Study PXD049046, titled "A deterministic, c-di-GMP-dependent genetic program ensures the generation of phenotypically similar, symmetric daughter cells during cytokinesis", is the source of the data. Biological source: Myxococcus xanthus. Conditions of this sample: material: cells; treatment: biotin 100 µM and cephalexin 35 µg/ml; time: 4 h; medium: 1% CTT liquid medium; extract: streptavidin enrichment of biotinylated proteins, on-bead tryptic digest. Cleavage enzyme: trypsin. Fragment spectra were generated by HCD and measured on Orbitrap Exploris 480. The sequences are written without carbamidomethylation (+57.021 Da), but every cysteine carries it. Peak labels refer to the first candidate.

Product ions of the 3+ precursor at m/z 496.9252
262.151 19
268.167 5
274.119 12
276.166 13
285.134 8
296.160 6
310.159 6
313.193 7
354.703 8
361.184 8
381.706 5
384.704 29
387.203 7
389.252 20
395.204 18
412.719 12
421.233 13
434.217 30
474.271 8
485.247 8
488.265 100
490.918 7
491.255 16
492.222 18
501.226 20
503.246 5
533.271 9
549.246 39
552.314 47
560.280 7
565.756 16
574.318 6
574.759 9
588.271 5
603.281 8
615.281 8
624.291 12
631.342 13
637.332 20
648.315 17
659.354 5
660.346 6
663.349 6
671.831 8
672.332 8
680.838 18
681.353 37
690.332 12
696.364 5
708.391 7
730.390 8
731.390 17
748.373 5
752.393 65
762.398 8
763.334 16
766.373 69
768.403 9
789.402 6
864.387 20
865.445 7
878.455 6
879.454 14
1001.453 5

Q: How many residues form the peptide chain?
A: A total of 13 residues.

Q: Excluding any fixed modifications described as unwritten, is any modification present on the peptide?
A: Yes, namely deamidation on N9.

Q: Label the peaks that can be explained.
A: 434.22 is y4, 549.25 is y5 +N(+0.98), 648.32 is y6 +V, 763.33 is y7 +D, 864.39 is y8 +T, 1001.45 is y9 +H, 501.23 is y9 2+, 574.76 is y10 2+ +F, 624.29 is y11 2+ +V, 680.84 is y12 2+ +L, 313.19 is b5 2+, 421.23 is b7 2+ +TD, 492.22 is y9-H2O 2+, 565.76 is y10-H2O 2+, 615.28 is y11-H2O 2+, 671.83 is y12-H2O 2+, 672.33 is y12-NH3 2+, 412.72 is b7-NH3 2+, 490.92 is parent-H2O 3+, 491.26 is parent-NH3 3+, 485.25 is internal-VFHT

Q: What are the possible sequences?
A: KLVFHTDVN(+0.98)GAMR (near certain, 99%)

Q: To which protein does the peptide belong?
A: DNA gyrase subunit B (gyrB, Q1DFM8), residues 672 to 684.

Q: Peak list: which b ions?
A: b5 and b7.

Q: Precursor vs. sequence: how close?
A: The error is -1.1 ppm, given a calculated m/z of 496.9258.

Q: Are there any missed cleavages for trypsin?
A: 1, on the C-terminal side of K1.